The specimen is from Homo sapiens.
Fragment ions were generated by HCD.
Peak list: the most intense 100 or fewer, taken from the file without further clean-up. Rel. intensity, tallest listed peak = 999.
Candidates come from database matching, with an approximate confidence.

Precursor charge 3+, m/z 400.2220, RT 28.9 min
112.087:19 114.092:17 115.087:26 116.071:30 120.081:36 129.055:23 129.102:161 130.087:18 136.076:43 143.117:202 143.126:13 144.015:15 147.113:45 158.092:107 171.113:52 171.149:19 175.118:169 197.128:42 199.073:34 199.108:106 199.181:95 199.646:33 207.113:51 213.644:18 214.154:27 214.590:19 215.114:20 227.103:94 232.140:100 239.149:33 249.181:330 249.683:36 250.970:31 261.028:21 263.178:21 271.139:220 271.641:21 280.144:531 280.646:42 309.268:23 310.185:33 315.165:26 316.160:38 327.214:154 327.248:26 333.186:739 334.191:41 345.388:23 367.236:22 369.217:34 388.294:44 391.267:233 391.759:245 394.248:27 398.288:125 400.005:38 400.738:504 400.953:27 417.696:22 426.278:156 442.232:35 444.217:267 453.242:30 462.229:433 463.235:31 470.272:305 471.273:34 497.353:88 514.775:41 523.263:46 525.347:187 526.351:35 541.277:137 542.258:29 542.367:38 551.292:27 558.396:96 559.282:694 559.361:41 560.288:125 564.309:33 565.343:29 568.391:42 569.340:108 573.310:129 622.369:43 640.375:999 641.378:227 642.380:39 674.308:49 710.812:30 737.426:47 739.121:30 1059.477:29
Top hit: [+42.0106]-RKVVDPETGR
Confidence: 0.99
Chemical formula: C50H87N17O17
Calculated mass: 1197.6466 Da
Precursor mass error: -2.0 ppm
Intensity explained: 61%
From protein: ADP-ribosylation factor-like protein 6-interacting protein 4 (ARL6IP4, Q66PJ3)
Protein positions: 185-194
Protein's organism: Homo sapiens
Residues whose order the peaks leave open: R1-K2
What each peak is: 112.087 is immonium R-NH3, 158.092 is y1-NH3, 175.118 is y1, 199.108 is internal-PE-CO, 213.644 is b3²⁺, 215.114 is y2-NH3, 227.103 is internal-PE, 232.140 is y2, 263.178 is b4²⁺, 271.139 is y5-H2O²⁺, 271.641 is y5-H2O²⁺+i, 280.144 is y5²⁺, 280.646 is y5²⁺+i, 310.185 is b2-NH3, 316.160 is y3-NH3, 327.214 is b2, 333.186 is y3, 334.191 is y3+i, 369.217 is b6²⁺, 398.288 is a3, 426.278 is b3, 444.217 is y4-H2O, 462.229 is y4, 463.235 is y4+i, 497.353 is a4, 525.347 is b4, 526.351 is b4+i, 542.258 is y5-NH3, 559.282 is y5, 560.288 is y5+i, 622.369 is b5-H2O, 640.375 is b5, 641.378 is b5+i, 642.380 is b5+2i, 674.308 is y6, 737.426 is b6